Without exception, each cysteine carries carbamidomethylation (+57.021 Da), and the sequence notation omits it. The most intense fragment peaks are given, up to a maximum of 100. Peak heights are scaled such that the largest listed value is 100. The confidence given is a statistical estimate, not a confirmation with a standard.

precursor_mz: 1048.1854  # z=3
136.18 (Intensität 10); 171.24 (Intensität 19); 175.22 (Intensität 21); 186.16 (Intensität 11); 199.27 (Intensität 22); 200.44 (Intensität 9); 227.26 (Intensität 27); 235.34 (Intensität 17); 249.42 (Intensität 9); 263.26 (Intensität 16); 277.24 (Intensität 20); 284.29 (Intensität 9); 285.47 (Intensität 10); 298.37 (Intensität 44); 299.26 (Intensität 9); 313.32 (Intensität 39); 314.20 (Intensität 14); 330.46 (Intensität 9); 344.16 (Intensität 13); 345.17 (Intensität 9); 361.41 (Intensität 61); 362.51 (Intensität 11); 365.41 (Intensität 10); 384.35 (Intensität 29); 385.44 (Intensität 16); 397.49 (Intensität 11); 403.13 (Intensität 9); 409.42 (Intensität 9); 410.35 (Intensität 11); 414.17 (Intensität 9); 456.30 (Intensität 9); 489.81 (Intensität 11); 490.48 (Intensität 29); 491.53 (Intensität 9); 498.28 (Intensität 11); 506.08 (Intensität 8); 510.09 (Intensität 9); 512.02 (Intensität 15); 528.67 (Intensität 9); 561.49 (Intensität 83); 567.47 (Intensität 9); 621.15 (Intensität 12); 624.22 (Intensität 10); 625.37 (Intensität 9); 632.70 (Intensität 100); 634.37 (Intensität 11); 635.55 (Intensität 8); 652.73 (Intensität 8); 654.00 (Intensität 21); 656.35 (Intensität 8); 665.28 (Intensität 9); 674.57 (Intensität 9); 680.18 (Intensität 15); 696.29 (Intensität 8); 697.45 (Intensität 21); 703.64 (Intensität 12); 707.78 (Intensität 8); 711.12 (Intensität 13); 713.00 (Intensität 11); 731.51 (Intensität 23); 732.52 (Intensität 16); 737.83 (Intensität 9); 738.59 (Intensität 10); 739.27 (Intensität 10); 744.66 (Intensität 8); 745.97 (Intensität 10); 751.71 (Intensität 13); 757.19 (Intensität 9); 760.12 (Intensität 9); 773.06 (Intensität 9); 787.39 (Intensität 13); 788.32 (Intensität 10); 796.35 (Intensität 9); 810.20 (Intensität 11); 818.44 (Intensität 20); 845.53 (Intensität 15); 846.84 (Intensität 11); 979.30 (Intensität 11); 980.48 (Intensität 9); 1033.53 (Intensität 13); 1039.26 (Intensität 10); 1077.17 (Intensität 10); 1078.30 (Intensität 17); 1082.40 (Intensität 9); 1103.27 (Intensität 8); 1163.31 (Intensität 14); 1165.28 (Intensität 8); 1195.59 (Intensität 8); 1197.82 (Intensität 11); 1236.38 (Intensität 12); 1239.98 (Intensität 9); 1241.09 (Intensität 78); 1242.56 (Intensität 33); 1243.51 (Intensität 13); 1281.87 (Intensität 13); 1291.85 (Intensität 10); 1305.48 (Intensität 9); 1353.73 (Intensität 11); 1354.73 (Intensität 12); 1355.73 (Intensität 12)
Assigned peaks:
- 136.18: Imm-Y
- 171.24: a2
- 175.22: y1
- 199.27: b2
- 313.32: b3
- 361.41: y2
- 362.51: y2 M+1
- 384.35: b4
- 490.48: y3
- 491.53: y3 M+1
- 561.49: y4
- 632.70: y5
- 697.45: b13(2+)
- 731.51: y6
- 745.97: b14(2+)
- 818.44: y7
- 1163.31: b21(2+)
- 1291.85: b24(2+)
- 1353.73: y11
Best candidate: VVNAPIFHVN[Deamidated]ADDPEAVIYVCSVAAEWR [45%]; alternatively VVN[Deamidated]APIFHVNADDPEAVIYVCSVAAEWR [40%]
Source protein: 2-oxoglutarate dehydrogenase-like, mitochondrial (Ogdhl, E9Q7L0) | Protein positions: 473-500 | Organism: Mus musculus | Measured neutral mass: 3141.534 Da

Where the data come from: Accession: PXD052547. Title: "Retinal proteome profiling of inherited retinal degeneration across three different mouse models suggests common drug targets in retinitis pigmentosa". Species sampled: Mus musculus. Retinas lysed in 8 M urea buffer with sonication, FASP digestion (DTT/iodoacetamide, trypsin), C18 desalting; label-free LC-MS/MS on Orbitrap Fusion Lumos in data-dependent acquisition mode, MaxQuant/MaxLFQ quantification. Conditions of this sample: material: retina; genotype: RhoP23H/WT heterozygous; health: retinitis pigmentosa model (autosomal dominant). Digestion was done with trypsin. Instrument: Orbitrap Fusion Lumos (fragmentation by HCD). Fragments were measured at unit resolution, so match them within 0.5 m/z.